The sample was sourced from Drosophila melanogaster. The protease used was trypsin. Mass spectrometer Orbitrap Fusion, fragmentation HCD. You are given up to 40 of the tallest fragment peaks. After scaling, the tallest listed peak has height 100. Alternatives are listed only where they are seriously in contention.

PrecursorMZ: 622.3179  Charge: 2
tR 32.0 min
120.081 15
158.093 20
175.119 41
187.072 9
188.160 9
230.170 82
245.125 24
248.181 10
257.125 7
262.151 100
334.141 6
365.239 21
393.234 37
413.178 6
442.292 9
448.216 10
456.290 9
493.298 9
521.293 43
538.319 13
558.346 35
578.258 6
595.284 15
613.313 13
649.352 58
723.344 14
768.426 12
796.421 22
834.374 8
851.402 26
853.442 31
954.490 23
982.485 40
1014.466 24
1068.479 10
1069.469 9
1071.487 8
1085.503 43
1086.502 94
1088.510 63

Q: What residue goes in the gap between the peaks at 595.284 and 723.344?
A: A gap of 128.060 fits glutamine (Q), residue mass 128.059.

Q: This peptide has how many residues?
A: 8 residues in total.

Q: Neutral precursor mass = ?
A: It comes to 1242.621 Da, via (m/z − 1.00728) × 2.

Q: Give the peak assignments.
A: y1 175.119 | y2 262.151 | y4 448.216 | y5 595.284 | y6 723.344 | y7 851.402 | b1 393.234 | b2 521.293 | b3 649.352 | b4 796.421 | b5 853.442 | b6 982.485 | y1-NH3 158.093 | y2-NH3 245.125 | y5-NH3 578.258 | y7-NH3 834.374 | a1 365.239 | a2 493.298 | a4 768.426 | a6 954.490 | p-H2O^2 613.313 | internal-GE 187.072 | internal-QQ 257.125 | internal-FGE 334.141 | immonium F 120.081 | cleaved tag 230.170

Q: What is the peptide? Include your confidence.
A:
1. (tmt)-YQQFGESR [near certain]

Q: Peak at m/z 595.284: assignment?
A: m/z 595.284 corresponds to y5, i.e. the last 5 residues (FGESR), charge 1+.